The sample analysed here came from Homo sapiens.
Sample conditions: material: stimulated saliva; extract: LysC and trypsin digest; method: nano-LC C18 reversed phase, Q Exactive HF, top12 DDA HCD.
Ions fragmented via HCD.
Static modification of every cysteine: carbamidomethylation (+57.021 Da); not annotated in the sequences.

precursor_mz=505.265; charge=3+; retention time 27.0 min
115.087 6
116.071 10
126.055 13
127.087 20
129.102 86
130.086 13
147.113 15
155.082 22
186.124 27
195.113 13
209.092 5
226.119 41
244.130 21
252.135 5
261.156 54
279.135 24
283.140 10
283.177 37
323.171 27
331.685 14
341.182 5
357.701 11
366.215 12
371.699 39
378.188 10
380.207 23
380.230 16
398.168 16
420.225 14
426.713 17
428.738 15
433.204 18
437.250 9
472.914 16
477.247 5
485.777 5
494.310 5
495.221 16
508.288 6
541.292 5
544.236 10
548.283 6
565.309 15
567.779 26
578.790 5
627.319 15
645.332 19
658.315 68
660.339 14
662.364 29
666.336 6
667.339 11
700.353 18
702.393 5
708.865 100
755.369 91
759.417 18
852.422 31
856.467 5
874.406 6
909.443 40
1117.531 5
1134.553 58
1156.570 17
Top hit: PPGKPQGPPPQGDNK (firm)
Formula: C66H104N20O21
Monoisotopic mass: 1512.7685 Da
Backbone bonds with an ion: 11 of 14
Neutral mass: 1512.773 Da
Fragment annotation: 147.11 [y1], 261.16 [y2], 433.20 [y4], 658.32 [y6], 755.37 [y7], 378.19 [y7^2], 852.42 [y8], 426.71 [y8^2], 909.44 [y9], 1134.55 [y11], 567.78 [y11^2], 660.34 [y13^2], 708.87 [y14^2], 472.91 [y14^3], 195.11 [b2], 252.14 [b3], 380.23 [b4], 662.36 [b7], 331.69 [b7^2], 759.42 [b8], 380.21 [b8^2], 856.47 [b9], 428.74 [b9^2], 541.29 [b11^2], 627.32 [b13^2], 129.10 [y1-H2O], 130.09 [y1-NH3], 244.13 [y2-NH3], 544.24 [y5-NH3], 1117.53 [y11-NH3], 700.35 [y14-NH3^2], 645.33 [b7-NH3], 323.17 [b7-NH3^2], 371.70 [b8-NH3^2], 420.23 [b9-NH3^2], 127.09 [internal PG-CO], 155.08 [internal PG], 186.12 [internal GK], 226.12 [internal PQ], 283.14 [internal PQG], 283.18 [internal PGK], 398.17 [internal PQGD], 477.25 [internal PQGPP], 495.22 [internal PPQGD], 508.29 [internal PGKPQ], 565.31 [internal PGKPQG]